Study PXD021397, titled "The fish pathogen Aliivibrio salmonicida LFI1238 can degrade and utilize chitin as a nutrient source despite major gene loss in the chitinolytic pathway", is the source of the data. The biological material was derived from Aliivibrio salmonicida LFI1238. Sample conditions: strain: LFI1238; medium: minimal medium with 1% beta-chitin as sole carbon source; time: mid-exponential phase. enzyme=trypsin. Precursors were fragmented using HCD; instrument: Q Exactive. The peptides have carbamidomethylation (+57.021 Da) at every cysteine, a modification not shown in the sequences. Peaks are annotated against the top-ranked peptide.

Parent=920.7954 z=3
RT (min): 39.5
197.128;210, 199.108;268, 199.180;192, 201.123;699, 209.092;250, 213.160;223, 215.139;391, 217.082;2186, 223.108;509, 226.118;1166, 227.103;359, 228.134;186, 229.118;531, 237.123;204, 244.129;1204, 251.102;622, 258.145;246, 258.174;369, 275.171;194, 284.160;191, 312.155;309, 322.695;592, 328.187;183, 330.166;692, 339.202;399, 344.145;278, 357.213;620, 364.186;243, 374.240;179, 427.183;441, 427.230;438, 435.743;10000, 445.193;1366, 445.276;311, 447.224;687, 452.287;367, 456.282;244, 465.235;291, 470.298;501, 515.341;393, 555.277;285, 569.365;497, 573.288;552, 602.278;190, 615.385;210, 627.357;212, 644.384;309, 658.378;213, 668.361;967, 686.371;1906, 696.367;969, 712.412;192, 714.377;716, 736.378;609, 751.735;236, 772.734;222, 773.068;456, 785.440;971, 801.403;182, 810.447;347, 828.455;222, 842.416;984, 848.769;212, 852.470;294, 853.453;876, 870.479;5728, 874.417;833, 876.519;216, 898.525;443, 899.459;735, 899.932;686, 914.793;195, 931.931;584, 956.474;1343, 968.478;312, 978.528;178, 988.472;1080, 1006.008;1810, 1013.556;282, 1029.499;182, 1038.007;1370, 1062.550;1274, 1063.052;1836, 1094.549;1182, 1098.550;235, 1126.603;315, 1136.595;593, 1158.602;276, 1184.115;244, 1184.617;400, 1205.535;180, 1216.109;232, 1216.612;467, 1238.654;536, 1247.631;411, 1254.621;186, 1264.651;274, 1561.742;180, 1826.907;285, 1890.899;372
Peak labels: y4 515.341 | y4++ 258.174 | y5 644.384 | y5++ 322.695 | y7 870.479 | y7++ 435.743 | y13++ 736.378 | y15++ 874.417 | y16++ 931.931 | y17++ 988.472 | y18++ 1038.007 | y19++ 1094.549 | y20++ 1158.602 | y21++ 1216.109 | y22+++ 848.769 | b2 217.082 | b3 330.166 | b4 445.193 | b5 573.288 | b6 686.371 | b7 785.440 | b8 898.525 | b9 1013.556 | b14 1561.742 | b17 1890.899 | y5-NH3 627.357 | y7-H2O 852.470 | y7-NH3 853.453 | y7-NH3++ 427.230 | y8-NH3 968.478 | y11-H2O 1238.654 | y15-CH4SO++ 842.416 | y16-CH4SO++ 899.932 | y17-CH4SO++ 956.474 | y18-CH4SO++ 1006.008 | y18-NH3++ 1029.499 | y19-CH4SO++ 1062.550 | y20-CH4SO++ 1126.603 | y21-CH4SO++ 1184.115 | b3-H2O 312.155 | b4-H2O 427.183 | b5-H2O 555.277 | b6-H2O 668.361 | b17-CH4SO 1826.907 | a6 658.378 | precursor-CH4SO+++ 899.459 | precursor-H2O+++ 914.793 | internal TL-H2O 197.128 | internal PE-CO 199.108 | internal DL-CO 201.123 | internal PE-H2O 209.092 | internal LV 213.160 | internal TL 215.139 | internal PE 227.103 | internal DL 229.118 | internal DK 244.129 | internal VID 328.187 | internal DLD 344.145 | internal LDK 357.213 | internal DKLV 456.282 | internal LDKL 470.298 | internal PEEAIR 696.367 | y19-CH4SO++ iso1 1063.052 | y21-CH4SO++ iso1 1184.617 | y21++ iso1 1216.612
ID: TDLDKLVIDM[Oxidation]ETNGTLDPEEAIRR
Est. probability: 0.99
Chemical formula: C115H194N32O44S | Calculated mass: 2759.3647 Da | Precursor mass error: -0.1 ppm | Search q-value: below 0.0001 | Species: Aliivibrio salmonicida | Observed mass: 2759.364 Da | Stretches of unproven order: T1-D2, M10-E11, T12-G14, T15-D17, P18-E19, A21-R24